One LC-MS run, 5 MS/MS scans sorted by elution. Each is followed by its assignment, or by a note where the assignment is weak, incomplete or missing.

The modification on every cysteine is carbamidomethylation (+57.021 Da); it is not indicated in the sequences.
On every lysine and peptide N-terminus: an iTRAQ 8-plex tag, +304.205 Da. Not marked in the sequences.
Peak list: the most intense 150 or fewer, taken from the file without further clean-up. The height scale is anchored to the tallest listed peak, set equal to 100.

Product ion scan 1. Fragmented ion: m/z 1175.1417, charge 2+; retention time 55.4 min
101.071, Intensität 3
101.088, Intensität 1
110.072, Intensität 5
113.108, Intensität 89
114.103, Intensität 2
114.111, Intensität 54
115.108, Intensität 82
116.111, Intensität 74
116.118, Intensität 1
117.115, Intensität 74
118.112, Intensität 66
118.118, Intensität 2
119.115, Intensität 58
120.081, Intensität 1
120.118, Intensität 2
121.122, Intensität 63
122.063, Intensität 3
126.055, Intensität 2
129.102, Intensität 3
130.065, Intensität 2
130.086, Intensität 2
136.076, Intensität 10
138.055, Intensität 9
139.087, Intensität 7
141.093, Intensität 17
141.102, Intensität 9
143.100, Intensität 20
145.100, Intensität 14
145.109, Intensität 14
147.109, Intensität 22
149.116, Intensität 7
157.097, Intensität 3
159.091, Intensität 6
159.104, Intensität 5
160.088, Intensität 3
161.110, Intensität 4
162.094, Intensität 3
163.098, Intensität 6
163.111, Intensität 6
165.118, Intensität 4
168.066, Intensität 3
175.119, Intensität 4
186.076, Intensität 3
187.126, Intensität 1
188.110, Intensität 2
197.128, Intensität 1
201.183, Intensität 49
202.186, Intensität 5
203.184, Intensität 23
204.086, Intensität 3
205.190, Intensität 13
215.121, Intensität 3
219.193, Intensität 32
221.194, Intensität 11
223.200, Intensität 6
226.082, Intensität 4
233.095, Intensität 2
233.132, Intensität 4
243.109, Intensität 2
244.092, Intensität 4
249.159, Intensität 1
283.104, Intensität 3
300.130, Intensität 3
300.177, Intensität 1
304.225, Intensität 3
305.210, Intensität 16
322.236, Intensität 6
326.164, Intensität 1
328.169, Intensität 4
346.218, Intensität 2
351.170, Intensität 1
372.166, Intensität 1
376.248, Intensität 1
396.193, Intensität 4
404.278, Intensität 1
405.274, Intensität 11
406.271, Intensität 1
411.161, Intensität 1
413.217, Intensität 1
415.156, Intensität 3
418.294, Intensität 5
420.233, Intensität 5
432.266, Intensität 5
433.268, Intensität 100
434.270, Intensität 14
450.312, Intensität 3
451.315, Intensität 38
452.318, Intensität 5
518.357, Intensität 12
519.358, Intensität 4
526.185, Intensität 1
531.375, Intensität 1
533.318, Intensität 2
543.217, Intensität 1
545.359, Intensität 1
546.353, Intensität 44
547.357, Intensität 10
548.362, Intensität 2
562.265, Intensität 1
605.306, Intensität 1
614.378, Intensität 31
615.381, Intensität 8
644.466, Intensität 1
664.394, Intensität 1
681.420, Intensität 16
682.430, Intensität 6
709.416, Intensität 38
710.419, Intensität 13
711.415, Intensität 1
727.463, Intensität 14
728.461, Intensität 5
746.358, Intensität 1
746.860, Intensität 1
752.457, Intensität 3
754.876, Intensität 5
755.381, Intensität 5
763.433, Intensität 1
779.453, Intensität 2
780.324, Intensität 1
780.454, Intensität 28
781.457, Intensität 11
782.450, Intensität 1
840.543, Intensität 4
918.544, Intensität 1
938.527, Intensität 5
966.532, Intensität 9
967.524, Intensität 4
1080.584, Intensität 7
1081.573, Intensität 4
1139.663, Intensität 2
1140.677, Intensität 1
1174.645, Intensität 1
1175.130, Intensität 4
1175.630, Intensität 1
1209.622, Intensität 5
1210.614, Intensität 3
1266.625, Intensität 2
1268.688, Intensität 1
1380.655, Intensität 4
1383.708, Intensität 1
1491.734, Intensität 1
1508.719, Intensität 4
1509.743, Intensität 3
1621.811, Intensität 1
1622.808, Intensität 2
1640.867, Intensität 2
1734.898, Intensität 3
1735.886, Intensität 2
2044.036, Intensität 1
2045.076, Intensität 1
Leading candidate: QLYAWNEGNQIIYK with an M+1 precursor, very strong
Bond coverage: 12 of 13
Peaks accounted for: imm Q (101.071); reporter ion (113.108); reporter ion (114.103); reporter ion (114.111); reporter ion (115.108); reporter ion (116.111); reporter ion (116.118); reporter ion (117.115); reporter ion (118.112); reporter ion (118.118); reporter ion (119.115); reporter ion (120.118); reporter ion (121.122); imm Y (136.076); imm W (159.091); NE-H2O internal (226.082); NQ internal (243.109); NE internal (244.092); GNQ internal (300.130); intact tag (305.210); AWN internal (372.166); a1 (405.274); NEGN internal (415.156); b1 (433.268); b1+i (434.270); y1 (451.315); y1+i (452.318); a2 (518.357); a2+i (519.358); b2 (546.353); b2+i (547.357); b2+2i (548.362); y2 (614.378); y2+i (615.381); a3 (681.420); b3 (709.416); b3+i (710.419); b3+2i (711.415); y3 (727.463); y3+i (728.461); a4 (752.457); b4-NH3 (763.433); b4 (780.454); b4+i (781.457); y4 (840.543); b5 (966.532); b6 (1080.584); y7 (1139.663); y7+i (1140.677); prec^2 (1174.645); b7 (1209.622); b8 (1266.625); b10 (1508.719); b11 (1621.811); b11+i (1622.808); b12 (1734.898)

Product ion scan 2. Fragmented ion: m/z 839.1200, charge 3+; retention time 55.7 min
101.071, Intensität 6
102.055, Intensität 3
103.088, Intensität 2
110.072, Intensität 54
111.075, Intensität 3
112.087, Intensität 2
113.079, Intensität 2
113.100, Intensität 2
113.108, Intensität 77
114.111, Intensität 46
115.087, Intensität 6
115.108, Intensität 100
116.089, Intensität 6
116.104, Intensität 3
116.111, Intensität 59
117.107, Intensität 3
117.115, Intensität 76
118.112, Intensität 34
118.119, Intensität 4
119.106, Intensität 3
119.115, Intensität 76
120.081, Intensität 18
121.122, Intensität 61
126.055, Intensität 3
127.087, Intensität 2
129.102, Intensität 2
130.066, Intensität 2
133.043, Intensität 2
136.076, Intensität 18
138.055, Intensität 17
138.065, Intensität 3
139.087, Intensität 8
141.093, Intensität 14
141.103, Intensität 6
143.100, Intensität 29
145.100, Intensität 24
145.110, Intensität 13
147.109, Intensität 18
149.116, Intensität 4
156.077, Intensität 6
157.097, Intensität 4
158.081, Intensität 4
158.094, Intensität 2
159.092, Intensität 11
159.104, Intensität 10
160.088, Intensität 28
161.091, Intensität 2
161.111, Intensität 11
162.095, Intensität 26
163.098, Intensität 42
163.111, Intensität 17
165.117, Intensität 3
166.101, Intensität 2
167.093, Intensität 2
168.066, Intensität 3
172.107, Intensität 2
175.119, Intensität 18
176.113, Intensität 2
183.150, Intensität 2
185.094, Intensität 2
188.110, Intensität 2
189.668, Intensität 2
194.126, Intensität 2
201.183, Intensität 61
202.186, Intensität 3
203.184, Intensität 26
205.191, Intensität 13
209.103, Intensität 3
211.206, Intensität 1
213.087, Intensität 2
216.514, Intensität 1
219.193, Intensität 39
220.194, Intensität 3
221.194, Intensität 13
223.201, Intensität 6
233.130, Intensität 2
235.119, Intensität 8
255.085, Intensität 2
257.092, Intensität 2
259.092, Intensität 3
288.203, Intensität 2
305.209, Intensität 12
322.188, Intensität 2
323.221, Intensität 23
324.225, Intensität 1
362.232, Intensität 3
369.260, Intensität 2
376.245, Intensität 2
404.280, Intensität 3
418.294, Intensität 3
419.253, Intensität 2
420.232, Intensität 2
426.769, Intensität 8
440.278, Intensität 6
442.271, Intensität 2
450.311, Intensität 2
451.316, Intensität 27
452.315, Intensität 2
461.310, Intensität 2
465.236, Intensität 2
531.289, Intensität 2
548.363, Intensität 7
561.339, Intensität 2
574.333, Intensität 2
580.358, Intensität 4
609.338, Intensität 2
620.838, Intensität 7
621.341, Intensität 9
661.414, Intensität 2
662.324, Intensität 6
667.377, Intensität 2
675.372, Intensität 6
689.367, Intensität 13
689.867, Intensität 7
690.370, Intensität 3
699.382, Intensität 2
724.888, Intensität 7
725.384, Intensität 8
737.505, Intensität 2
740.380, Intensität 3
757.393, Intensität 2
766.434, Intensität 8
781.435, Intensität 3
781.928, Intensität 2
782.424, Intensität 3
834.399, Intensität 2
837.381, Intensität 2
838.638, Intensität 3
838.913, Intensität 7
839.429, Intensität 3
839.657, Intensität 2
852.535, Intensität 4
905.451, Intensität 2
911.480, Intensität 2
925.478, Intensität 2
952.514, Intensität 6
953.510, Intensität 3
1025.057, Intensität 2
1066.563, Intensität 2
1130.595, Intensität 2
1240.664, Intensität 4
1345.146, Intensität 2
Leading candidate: KDWSDHALWWEK with an M+2 precursor, strong
Bond coverage: 9 of 11
Peaks accounted for: imm E (102.055); imm H (110.072); imm H+i (111.075); reporter ion (113.108); reporter ion (114.111); reporter ion (115.108); reporter ion (116.104); reporter ion (116.111); reporter ion (117.107); reporter ion (117.115); reporter ion (118.112); reporter ion (118.119); reporter ion (119.106); reporter ion (119.115); reporter ion (121.122); imm W (159.092); intact tag (305.209); b1^2 (369.260); b2^2 (426.769); y1 (451.316); y1+i (452.315); y2 (580.358); b5^2 (620.838); b5^2+i (621.341); b6^2 (689.367); b6^2+i (689.867); b6^2+2i (690.370); b7^2 (724.888); b7^2+i (725.384); b1 (737.505); y3 (766.434); b8^2 (781.435); b2 (852.535); y4 (952.514); y4+i (953.510); b5 (1240.664)

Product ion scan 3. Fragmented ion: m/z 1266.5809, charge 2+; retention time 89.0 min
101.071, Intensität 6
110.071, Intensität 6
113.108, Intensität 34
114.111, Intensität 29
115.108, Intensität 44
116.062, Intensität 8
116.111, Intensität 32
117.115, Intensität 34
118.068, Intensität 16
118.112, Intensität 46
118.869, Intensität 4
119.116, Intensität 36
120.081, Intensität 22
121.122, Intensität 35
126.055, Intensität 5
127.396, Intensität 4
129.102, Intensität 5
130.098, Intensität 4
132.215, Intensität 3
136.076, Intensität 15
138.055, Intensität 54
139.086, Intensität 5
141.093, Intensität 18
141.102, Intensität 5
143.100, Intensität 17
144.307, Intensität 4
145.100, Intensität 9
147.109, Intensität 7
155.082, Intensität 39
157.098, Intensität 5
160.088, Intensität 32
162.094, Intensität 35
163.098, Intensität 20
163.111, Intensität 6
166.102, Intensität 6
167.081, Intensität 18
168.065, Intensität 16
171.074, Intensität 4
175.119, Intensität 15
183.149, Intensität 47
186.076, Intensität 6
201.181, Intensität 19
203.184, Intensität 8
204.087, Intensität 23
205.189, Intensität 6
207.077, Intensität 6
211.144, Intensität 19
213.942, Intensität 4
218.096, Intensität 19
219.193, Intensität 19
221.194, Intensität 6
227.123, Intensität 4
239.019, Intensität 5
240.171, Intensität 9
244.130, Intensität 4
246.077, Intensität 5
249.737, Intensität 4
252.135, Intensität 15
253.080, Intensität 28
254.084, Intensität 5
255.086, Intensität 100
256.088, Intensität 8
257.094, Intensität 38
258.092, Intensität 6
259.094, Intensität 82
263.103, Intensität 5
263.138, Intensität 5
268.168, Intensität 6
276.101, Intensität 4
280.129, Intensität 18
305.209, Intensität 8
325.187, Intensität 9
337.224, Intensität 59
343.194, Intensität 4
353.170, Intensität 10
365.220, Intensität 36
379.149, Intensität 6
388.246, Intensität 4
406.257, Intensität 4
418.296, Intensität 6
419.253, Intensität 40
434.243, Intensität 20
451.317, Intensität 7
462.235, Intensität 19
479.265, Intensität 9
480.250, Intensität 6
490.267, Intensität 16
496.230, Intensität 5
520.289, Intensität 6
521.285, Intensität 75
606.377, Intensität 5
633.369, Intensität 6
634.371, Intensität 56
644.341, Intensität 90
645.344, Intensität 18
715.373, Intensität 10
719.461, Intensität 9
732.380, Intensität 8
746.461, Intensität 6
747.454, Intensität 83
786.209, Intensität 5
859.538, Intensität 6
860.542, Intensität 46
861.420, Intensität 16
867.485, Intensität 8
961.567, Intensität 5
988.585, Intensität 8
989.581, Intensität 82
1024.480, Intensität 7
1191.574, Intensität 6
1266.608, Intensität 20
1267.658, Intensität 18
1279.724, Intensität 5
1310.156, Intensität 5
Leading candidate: NPTDEYLEGM[Oxidation]MSEAPGPINF, very weak; NPTDEYLEGMM[Oxidation]SEAPGPINF, very weak
The fragments leave the site open.
Peaks accounted for (best match): reporter ion (113.108); reporter ion (114.111); reporter ion (115.108); reporter ion (116.111); reporter ion (117.115); reporter ion (118.112); reporter ion (119.116); reporter ion (121.122); imm Y (136.076); y2-NH3 (263.103); y2 (280.129); intact tag (305.209); b1 (419.253); y4 (490.267); y6 (644.341); y6+i (645.344); y7 (715.373); b4 (732.380); b5 (861.420); b6 (1024.480)

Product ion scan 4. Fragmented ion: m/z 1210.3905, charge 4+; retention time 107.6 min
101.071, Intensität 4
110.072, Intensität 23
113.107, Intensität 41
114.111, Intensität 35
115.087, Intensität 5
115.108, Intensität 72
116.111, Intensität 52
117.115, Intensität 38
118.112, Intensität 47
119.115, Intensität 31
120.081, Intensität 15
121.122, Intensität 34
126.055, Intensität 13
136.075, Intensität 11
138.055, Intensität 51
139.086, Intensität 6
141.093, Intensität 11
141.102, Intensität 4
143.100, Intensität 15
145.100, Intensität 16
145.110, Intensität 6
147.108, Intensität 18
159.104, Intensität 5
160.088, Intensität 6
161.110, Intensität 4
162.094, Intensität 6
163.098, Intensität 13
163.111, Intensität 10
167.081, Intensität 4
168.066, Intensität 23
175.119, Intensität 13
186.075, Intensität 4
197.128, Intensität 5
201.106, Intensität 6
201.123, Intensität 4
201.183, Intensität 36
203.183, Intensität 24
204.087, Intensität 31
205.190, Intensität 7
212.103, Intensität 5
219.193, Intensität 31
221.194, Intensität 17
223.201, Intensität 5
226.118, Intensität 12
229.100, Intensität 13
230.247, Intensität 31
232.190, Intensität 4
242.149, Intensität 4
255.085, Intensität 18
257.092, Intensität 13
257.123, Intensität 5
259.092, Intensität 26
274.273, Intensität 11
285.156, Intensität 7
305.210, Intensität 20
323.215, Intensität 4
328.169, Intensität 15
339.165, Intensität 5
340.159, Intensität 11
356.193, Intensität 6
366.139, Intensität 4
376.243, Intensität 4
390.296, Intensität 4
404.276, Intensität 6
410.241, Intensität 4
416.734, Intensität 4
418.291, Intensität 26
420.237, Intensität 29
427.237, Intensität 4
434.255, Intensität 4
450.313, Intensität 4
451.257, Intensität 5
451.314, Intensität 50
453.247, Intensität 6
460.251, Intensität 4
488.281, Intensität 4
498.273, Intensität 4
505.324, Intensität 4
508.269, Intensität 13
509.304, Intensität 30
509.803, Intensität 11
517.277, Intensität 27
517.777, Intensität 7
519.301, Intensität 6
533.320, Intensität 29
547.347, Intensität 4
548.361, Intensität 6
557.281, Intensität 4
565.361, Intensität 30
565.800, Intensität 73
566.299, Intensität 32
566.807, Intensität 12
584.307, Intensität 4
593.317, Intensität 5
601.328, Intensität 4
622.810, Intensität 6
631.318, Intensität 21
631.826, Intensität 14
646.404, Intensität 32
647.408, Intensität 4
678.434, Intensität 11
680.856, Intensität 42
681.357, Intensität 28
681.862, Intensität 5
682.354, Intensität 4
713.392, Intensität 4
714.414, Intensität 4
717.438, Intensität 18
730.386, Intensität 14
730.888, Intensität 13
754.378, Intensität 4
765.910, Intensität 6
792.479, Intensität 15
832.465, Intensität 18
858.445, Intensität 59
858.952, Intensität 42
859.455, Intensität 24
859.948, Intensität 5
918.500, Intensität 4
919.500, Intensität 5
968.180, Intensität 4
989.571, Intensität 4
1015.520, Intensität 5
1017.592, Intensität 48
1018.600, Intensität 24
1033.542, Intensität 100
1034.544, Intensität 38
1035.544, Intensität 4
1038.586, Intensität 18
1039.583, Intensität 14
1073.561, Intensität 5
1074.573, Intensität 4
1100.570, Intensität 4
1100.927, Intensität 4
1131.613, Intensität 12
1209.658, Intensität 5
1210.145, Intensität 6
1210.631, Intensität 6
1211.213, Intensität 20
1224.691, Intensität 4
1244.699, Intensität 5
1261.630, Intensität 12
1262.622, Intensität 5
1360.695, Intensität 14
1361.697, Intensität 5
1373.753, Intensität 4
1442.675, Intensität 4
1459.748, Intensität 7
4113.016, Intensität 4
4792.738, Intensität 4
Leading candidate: DLIADSNPMVVANAVAALSEISESHPNSNLLDLNPQNINK with an M+2 precursor, moderate; DLIADSNPMVVANAVAALSEISESHPNSN[Deamidated]LLDLNPQNINK with an M+1 precursor, very weak; DLIADSNPMVVANAVAALSEISESHPN[Deamidated]SNLLDLNPQNINK with an M+1 precursor, very weak
Either deamidation, or the instrument picked a heavier isotope.
Peaks accounted for (best match): imm Q (101.071); imm H (110.072); reporter ion (113.107); reporter ion (114.111); reporter ion (115.108); reporter ion (116.111); reporter ion (117.115); reporter ion (118.112); reporter ion (119.115); reporter ion (121.122); AVA internal (242.149); ANA internal (257.123); VAN internal (285.156); intact tag (305.210); PMV internal (328.169); NPQ internal (340.159); QNI internal (356.193); b1 (420.237); PMVV internal (427.237); y1 (451.314); PMVVA internal (498.273); a2 (505.324); y6^2 (509.304); y6^2+i (509.803); b2 (533.320); y2-H2O (547.347); y2 (565.361); b3 (646.404); b3+i (647.408); y3 (678.434); b4 (717.438); y4 (792.479); b5 (832.465); b6 (919.500); b7-H2O (1015.520); y6 (1017.592); y6+i (1018.600); b7 (1033.542); b7+i (1034.544); b7+2i (1035.544); y8 (1244.699); b9 (1261.630); b10 (1360.695); b10+i (1361.697); b11 (1459.748)

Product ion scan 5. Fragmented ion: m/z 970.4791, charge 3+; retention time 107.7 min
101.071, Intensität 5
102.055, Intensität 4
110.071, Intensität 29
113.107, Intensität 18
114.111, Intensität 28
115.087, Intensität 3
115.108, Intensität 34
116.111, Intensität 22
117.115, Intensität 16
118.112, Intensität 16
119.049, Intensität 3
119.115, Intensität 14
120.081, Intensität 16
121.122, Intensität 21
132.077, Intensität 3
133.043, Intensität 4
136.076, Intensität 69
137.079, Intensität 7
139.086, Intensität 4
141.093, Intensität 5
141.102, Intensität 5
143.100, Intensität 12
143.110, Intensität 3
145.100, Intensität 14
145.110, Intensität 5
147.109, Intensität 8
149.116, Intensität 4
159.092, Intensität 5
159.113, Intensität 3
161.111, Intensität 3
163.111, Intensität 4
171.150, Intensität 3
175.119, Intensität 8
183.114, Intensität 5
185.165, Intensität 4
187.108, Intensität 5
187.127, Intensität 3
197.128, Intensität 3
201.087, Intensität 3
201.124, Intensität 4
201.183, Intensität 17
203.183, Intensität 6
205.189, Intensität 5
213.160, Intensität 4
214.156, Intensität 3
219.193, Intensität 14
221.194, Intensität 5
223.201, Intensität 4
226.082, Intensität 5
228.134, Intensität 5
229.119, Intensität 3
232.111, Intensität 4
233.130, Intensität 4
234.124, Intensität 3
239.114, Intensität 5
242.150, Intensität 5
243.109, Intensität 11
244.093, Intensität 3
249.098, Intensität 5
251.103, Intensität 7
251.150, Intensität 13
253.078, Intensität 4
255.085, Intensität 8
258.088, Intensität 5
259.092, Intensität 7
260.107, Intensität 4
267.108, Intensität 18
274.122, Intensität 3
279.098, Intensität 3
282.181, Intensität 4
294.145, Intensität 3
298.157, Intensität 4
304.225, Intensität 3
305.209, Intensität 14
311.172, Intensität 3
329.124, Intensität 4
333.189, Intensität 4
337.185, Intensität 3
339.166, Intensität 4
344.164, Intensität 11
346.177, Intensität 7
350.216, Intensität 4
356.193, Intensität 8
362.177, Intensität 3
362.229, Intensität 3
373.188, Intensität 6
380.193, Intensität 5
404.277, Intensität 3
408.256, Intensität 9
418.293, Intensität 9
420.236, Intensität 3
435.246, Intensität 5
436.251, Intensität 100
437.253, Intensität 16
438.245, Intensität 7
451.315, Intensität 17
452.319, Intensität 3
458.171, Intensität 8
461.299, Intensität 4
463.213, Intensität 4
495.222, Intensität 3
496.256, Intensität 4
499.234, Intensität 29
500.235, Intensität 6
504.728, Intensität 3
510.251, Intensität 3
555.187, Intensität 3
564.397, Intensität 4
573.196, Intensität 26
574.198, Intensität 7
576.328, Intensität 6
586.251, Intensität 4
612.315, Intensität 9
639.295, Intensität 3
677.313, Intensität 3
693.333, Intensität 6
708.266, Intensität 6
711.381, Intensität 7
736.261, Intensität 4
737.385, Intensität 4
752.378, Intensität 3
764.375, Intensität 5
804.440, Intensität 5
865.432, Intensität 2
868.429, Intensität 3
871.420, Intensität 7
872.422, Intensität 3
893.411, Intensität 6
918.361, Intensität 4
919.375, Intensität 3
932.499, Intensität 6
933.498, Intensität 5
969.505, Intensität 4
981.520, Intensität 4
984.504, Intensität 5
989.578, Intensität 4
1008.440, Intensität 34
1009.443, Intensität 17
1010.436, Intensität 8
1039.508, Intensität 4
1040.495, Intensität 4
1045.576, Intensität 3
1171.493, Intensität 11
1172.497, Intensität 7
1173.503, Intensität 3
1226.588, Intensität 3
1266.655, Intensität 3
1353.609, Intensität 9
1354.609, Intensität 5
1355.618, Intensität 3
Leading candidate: GVDLDQLLDM[Oxidation]SYEQLMQLYSAR with an M+1 precursor, weak; GVDLDQLLDM[Oxidation]SYEQ[Deamidated]LMQLYSAR, very weak
Either deamidation, or the instrument picked a heavier isotope.
Peaks accounted for (best match): imm Q (101.071); imm E (102.055); reporter ion (113.107); reporter ion (114.111); reporter ion (115.108); reporter ion (116.111); reporter ion (117.115); reporter ion (118.112); reporter ion (119.115); reporter ion (121.122); imm Y (136.076); imm Y+i (137.079); y1 (175.119); y3 (333.189); b1 (362.229); b2 (461.299); y4 (496.256); b3 (576.328); y6 (737.385); b5 (804.440); y7 (868.429); b6 (932.499); b6+i (933.498); y8 (981.520); b7 (1045.576)

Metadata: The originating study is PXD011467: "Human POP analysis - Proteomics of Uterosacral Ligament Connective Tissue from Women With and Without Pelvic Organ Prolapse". Origin (species): Homo sapiens. Experimental condition: material: uterosacral ligament connective tissue. Digestion was done with trypsin. Note that the instrument was Q Exactive.